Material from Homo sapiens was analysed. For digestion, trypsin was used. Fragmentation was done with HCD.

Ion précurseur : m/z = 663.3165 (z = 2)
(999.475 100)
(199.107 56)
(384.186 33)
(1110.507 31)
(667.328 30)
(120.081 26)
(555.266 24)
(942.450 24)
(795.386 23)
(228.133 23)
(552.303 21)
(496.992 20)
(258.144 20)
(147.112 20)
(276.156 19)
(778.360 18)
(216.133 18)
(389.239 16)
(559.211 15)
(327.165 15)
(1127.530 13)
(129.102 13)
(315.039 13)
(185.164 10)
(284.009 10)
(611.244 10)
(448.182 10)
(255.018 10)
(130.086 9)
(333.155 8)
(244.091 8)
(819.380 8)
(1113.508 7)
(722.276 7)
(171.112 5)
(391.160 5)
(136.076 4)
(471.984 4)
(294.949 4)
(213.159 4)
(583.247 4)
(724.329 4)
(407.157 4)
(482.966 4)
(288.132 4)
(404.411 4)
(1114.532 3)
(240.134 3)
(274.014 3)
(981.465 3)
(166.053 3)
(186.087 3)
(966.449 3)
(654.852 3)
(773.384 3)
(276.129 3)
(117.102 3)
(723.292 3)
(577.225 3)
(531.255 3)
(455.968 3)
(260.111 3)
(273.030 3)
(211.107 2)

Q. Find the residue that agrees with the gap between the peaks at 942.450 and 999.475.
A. Observed 57.025, residue mass 57.021, matched to glycine (G).

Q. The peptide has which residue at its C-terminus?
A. Lysine [K].

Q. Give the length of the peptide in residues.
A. It has 11 residues.

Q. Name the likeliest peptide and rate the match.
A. [+42.0106]-GVQGFQDYIEK, good, 90%

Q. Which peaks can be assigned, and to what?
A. y8 = 999.475; b2 = 199.107; b4 = 384.186; y9-NH3 = 1110.507; y5 = 667.328; imm F = 120.081; y9-H2O++ = 555.266; y7 = 942.450; y6 = 795.386; int(VQ) = 228.133; y4 = 552.303; y2-H2O = 258.144; y1 = 147.112; y2 = 276.156; y6-NH3 = 778.360; y3 = 389.239; b3 = 327.165; y9 = 1127.530; y1-H2O = 129.102; int(GFQD) = 448.182; y1-NH3 = 130.086; int(QGF) = 333.155; int(QD) = 244.091; a2 = 171.112; int(FQD) = 391.160; imm Y = 136.076; int(QDY) = 407.157; y8-H2O = 981.465; int(QG) = 186.087; b5 = 531.255

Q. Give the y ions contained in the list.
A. y1, y2, y3, y4, y5, y6, y7, y8 and y9.

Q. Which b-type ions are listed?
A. b2, b3, b4 and b5.